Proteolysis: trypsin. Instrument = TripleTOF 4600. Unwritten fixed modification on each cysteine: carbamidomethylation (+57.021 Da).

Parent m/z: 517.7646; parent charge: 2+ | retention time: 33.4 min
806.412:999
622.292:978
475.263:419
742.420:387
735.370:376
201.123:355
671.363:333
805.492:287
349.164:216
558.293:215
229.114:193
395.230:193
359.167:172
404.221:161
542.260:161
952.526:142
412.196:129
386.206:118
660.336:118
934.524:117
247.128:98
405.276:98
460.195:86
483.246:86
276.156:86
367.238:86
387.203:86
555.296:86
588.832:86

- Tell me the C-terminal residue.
  The residue is lysine (K).

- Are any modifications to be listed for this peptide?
  Yes, report oxidation on M5.

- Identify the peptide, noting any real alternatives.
    EVALM(ox)AQEK - very high, 99%

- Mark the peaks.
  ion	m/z
y2	276.156
y3	404.221
y4	475.263
y5	622.292
y6	735.370
y7	806.412
y3-H2O	386.206
y5-CH4SO	558.293
b4-H2O	395.230
b5-H2O	542.260
a2	201.123

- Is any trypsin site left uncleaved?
  Missed cleavages: none.

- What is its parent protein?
  2-oxoisovalerate dehydrogenase subunit beta, mitochondrial (bckdhb.S, B0BLY4), residues 269 to 277 (other genes whose proteins hold it: 1).

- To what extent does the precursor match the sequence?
  Referenced to the computed m/z of 517.7630, the error is +3.1 ppm.